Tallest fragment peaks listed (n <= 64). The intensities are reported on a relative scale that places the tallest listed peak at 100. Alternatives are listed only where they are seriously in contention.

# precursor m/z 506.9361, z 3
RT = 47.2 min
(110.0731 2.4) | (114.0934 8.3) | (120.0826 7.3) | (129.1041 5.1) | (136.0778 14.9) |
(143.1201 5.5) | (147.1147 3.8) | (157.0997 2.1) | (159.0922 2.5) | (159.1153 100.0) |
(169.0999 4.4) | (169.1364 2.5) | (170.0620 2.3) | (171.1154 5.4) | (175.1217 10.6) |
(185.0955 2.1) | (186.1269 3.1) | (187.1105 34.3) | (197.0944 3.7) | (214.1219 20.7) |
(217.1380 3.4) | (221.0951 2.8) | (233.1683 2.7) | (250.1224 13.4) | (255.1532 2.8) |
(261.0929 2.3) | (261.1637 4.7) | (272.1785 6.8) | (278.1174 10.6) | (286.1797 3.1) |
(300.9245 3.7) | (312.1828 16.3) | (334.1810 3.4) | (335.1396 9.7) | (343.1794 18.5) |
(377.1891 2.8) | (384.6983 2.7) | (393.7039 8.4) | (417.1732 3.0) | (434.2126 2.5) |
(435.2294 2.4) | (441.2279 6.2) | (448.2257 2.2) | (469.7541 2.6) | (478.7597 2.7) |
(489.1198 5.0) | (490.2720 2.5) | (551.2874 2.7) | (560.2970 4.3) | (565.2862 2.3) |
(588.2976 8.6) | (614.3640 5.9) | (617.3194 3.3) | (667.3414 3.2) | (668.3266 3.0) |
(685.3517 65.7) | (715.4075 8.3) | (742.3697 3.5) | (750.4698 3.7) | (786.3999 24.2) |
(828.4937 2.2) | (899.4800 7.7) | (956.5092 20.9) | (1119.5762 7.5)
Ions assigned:
m/z 175.1217: y1
m/z 312.1828: y2
m/z 441.2279: y3
m/z 588.2976: y4
m/z 685.3517: y5
m/z 343.1794: y5²⁺
m/z 786.3999: y6
m/z 393.7039: y6²⁺
m/z 899.4800: y7
m/z 956.5092: y8
m/z 478.7597: y8²⁺
m/z 1119.5762: y9
m/z 560.2970: y9²⁺
m/z 617.3194: y10²⁺
m/z 187.1105: b2
m/z 286.1797: b3
m/z 667.3414: y5-H2O
m/z 668.3266: y5-NH3
m/z 384.6983: y6-H2O²⁺
m/z 469.7541: y8-H2O²⁺
m/z 551.2874: y9-H2O²⁺
m/z 169.0999: b2-H2O
m/z 159.1153: a2
m/z 143.1201: int. GL-CO
m/z 171.1154: int. GL
m/z 186.1269: int. VN-CO
m/z 214.1219: int. VN
m/z 221.0951: int. YG
m/z 250.1224: int. NY-CO
m/z 278.1174: int. NY
m/z 334.1810: int. YGL
m/z 335.1396: int. NYG
m/z 377.1891: int. VNY
m/z 434.2126: int. VNYG
m/z 435.2294: int. YGLT
m/z 448.2257: int. NYGL
m/z 110.0731: Imm-H
m/z 120.0826: Imm-F
m/z 136.0778: Imm-Y
Ranking:
1. SVVNYGLTPFEHR 99%
Modified residues: none; Theoretical neutral mass: 1517.7627 Da; Explained intensity: 83%; Backbone bonds with an ion: 11 of 12; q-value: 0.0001; Protein: DeoR/GlpR transcriptional regulator (iolR, A0A1D2KT05); Protein positions: 57-69; Species: Brochothrix thermosphacta

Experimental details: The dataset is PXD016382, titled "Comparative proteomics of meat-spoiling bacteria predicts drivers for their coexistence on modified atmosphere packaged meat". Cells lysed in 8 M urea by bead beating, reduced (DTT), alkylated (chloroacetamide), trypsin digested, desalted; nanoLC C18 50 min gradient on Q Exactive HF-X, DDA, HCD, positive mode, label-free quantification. Experimental condition: material: bacterial cells; medium: meat simulation medium; time: exponential growth phase. The peptides come from proteins digested with trypsin. Mass spectrometer: Q Exactive HF-X. Fragmentation method: HCD.